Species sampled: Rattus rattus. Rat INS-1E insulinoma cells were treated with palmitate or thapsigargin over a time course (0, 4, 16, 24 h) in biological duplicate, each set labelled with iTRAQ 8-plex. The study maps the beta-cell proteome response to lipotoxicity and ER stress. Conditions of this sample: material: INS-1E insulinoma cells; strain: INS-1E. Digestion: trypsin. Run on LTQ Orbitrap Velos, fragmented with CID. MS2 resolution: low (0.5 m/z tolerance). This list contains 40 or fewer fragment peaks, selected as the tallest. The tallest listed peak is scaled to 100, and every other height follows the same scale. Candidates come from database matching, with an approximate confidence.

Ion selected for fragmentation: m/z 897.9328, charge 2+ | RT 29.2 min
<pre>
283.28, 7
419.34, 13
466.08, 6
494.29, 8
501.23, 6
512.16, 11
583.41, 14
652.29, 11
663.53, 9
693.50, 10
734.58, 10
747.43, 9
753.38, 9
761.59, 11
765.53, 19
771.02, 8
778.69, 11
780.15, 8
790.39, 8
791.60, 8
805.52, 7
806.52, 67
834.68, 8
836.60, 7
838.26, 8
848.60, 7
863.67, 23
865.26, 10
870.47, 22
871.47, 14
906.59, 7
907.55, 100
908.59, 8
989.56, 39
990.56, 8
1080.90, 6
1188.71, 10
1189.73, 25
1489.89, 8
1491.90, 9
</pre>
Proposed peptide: [iTRAQ8plex]-NNC[Carbamidomethyl]ITPGQGGDASLS
Est. probability: 0.99
Molecular formula: C65[13C]7H119N22[15N]O28S; Theoretical neutral mass: 1793.8521 Da; Precursor mass error: -0.6 ppm; Explained intensity: 53%; Protein: Anoctamin (Ano10, A0ABK0LE79); Location: 830-844; Neutral mass: 1793.851 Da; Order not fixed by the main ion series: N2-C3, P6-G7, G9-A12, S13-S15
Labelled peaks:
y8: 734.58
y11 +TPG: 989.56
b1 +[iTRAQ8plex]-N: 419.34
b3 +NC[Carbamidomethyl]: 693.50
b4 +I: 806.52
b5 +T: 907.55
b8 +PGQ: 1189.73
b12: 1489.89
y10-H2O: 870.47
b5 M+1: 908.59
y11 M+1: 990.56